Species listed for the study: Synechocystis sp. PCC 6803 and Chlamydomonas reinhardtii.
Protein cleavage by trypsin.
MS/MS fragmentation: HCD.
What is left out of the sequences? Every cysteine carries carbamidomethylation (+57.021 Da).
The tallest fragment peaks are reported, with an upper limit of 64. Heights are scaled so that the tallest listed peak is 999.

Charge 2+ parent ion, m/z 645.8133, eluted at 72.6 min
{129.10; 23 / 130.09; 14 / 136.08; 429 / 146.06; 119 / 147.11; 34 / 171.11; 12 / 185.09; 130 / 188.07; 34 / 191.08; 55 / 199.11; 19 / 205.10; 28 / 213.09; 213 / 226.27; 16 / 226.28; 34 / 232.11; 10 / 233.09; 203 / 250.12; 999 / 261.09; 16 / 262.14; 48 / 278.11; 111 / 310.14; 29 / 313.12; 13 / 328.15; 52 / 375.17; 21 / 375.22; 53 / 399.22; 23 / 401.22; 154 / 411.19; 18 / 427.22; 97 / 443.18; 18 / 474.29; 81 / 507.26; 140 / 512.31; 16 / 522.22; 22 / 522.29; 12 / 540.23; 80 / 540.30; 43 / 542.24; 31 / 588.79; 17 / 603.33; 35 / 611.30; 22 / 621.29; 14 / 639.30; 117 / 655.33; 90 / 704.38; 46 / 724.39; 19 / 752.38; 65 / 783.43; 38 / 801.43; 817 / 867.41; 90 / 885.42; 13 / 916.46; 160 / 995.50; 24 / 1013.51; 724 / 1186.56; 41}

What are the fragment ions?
{"250.12": "a2", "801.43": "y7", "1013.51": "y9", "136.08": "imm(Y)", "213.09": "int PD", "916.46": "y8", "401.22": "y7 2+", "507.26": "y9 2+", "185.09": "int PD-CO", "639.30": "int PDPTEV", "278.11": "b2", "427.22": "int PTEV", "655.33": "int PTEVLD", "474.29": "y4", "540.23": "int PDPTE", "375.22": "y3", "328.15": "int PTE", "262.14": "y2", "704.38": "y6", "540.30": "int PTEVL", "783.43": "y7-H2O", "603.33": "y5", "147.11": "y1", "310.14": "int PDP", "995.50": "y9-H2O", "129.10": "y1-H2O", "375.17": "b3", "199.11": "int PT", "411.19": "int PDPT", "443.18": "int DPTE", "588.79": "y10 2+", "261.09": "b2-NH3", "130.09": "y1-NH3", "171.11": "int PT-CO"}

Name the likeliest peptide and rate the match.
NYPDPTEVLDK
ID confidence: almost certain

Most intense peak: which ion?
The ion a2 gives the peak at m/z 250.12; it corresponds to the first 2 residues (NY), charge 1+, minus CO.

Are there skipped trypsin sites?
No site was missed.

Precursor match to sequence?
The m/z calculates to 645.8142, so the error is -1.5 ppm.

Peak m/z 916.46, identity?
The ion y8 gives the peak at m/z 916.46; it corresponds to the last 8 residues (DPTEVLDK), charge 1+.